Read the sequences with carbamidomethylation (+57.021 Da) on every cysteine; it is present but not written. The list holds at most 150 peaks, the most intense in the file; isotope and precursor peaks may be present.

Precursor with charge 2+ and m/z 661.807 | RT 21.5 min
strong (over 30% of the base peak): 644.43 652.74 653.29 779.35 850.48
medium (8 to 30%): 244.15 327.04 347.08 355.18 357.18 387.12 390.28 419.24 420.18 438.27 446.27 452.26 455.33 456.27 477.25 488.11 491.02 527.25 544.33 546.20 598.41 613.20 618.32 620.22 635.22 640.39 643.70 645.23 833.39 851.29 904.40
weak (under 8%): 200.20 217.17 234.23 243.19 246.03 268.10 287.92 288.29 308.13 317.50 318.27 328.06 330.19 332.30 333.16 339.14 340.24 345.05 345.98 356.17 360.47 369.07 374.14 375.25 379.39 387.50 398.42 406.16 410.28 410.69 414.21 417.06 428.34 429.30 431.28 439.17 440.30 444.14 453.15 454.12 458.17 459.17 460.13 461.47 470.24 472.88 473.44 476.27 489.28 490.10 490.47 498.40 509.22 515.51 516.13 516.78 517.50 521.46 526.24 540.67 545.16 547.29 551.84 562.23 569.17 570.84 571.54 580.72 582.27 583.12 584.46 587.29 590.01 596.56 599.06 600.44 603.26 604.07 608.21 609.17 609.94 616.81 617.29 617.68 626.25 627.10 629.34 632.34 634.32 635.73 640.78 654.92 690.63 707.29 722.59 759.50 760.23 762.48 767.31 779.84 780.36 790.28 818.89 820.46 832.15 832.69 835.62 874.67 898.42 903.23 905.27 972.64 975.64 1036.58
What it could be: {"QASSVAGGGSMGSAR": "secure, 99%"}
Chemical formula: C50H87N19O21S
Calculated monoisotopic mass: 1321.6045 Da
Bond coverage: 6 of 14
From protein: Uncharacterized protein (AB1Y20_021943, A0AB34JFS3)
Taxon: Prymnesium parvum
Observed mass: 1321.599 Da
Residues whose order the peaks leave open: Q1-A2, G7-M11, G12-R15
Explained peaks: b2 at 200.20, b4-NH3 at 357.18, b4 at 374.14, y4 at 390.28, b5-H2O at 455.33, b6-NH3 at 527.25, b6 at 544.33, b6 iso1 at 545.16, b8-H2O at 640.39, precursor-H2O++ at 652.74, y9 at 779.35, y10-NH3 at 833.39, y10 at 850.48, y10 iso1 at 851.29, y12 at 1036.58

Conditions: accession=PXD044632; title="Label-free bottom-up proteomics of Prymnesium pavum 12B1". The sample analysed here came from Prymnesium parvum. Sample details: strain: 12B1; material: lyophilized cell pellet; extract: tryptic peptides (urea/SDS lysate). The proteins were cleaved with trypsin. Recorded with CID fragmentation (instrument: Orbitrap Fusion). Low-resolution MS/MS; allow 0.5 m/z on fragment masses.